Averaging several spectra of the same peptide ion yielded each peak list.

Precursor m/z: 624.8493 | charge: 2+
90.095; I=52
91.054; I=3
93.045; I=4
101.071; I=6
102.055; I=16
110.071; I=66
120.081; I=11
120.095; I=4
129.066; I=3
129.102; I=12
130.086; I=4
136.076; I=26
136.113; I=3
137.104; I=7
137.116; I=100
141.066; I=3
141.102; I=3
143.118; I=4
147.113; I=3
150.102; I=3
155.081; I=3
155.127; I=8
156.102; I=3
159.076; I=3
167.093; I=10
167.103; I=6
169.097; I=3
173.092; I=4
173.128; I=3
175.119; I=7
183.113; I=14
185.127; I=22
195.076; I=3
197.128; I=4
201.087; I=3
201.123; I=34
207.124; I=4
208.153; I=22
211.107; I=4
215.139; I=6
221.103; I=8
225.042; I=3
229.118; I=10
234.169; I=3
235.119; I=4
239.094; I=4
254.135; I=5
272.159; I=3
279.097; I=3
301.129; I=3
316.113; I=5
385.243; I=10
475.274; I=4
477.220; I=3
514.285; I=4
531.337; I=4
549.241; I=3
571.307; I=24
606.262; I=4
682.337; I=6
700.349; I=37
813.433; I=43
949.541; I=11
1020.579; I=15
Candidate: EVAK[Label:13C(6)15N(2)]IEGEISR[Label:13C(6)15N(4)]
Estimated probability: 0.99
PTMs: a heavy SILAC label on K4 and a heavy SILAC label on R11
Calculated monoisotopic mass: 1247.6840 Da
Cleavages seen: 9 of 10
Order not shown by the fragments: E1-V2
Ions assigned: y1 = 185.127, y2 = 272.159, y3 = 385.243, y4 = 514.285, y5 = 571.307, y6 = 700.349, y7 = 813.433, y8 = 949.541, y8^2 = 475.274, y9 = 1020.579, b2 = 229.118, y6-H2O = 682.337, b2-H2O = 211.107, b5-H2O = 531.337, a1 = 102.055, a2 = 201.123, internal EGE = 316.113

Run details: Sample from Escherichia coli. Fragmentation = HCD.